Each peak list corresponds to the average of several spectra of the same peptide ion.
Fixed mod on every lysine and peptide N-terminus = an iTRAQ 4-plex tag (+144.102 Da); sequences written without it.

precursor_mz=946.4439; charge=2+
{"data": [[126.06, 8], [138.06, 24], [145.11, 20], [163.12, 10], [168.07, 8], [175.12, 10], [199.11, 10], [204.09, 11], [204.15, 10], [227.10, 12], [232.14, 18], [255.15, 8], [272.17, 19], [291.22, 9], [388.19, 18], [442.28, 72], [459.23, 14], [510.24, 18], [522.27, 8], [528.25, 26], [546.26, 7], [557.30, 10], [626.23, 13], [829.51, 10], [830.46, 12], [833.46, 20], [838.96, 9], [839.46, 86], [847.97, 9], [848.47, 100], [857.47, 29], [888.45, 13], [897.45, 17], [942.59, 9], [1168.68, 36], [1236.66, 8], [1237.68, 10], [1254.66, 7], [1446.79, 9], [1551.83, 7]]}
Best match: SSS[+79.9663]AS[+79.9663]PELKDGLPR (toss-up); SS[+79.9663]SAS[+79.9663]PELKDGLPR (long shot); S[+79.9663]SSAS[+79.9663]PELKDGLPR (long shot)
Same sequence; the site is what is uncertain.
Taxon: Mus musculus
Ions assigned under the best match: 175.12 -> y1 | 272.17 -> y2 | 442.28 -> y4 | 557.30 -> y5 | 829.51 -> y6 | 942.59 -> y7 | 1168.68 -> y9 | 232.14 -> b1 | 255.15 -> y2-NH3 | 388.19 -> b3-H3PO4 | 459.23 -> b4-H3PO4 | 626.23 -> b5-H3PO4 | 204.15 -> a1 | 897.45 -> prec-H3PO4++ | 145.11 -> whole tag

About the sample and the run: The sample comes from Mus musculus. MS2 fragmentation method: HCD.